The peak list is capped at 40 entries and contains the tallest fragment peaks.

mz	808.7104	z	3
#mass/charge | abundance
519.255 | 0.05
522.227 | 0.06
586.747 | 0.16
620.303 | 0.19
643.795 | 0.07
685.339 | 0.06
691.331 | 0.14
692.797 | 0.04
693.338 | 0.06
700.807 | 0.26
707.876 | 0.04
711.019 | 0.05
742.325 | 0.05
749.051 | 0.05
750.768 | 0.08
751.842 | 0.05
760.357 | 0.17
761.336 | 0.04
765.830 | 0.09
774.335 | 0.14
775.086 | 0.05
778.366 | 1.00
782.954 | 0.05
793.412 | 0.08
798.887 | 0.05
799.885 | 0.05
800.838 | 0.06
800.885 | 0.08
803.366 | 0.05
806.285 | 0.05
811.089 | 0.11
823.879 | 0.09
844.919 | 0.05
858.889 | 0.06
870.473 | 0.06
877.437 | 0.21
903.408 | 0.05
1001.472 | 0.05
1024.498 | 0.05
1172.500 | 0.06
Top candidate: KFYQAEM[Oxidation]EELDFVSATEQSR
Reliability: 90%
Could also be: none found
Calculated mass: 2423.0951 Da
Mass error: +5.9 ppm
Matched intensity: 67%
Backbone bonds with an ion: 8 of 19
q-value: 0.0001
Protein match: Serpin B6 (SERPINB6, O02739)
Observed mass: 2423.109 Da
Peaks accounted for:
519.26  y4
522.23  b8++
586.75  b9++
620.30  y5
691.33  y6
700.81  b11++
760.36  y7-H2O
761.34  y7-NH3
765.83  b12-NH3++
774.34  b12++
778.37  y7
823.88  b13++
858.89  b14-NH3++
877.44  y8
1024.50  y9
1172.50  b9

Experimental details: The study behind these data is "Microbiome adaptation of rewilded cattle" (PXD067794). The sample is from Bos taurus. Proteins were cut into peptides with trypsin. Spectra were acquired on timsTOF Pro.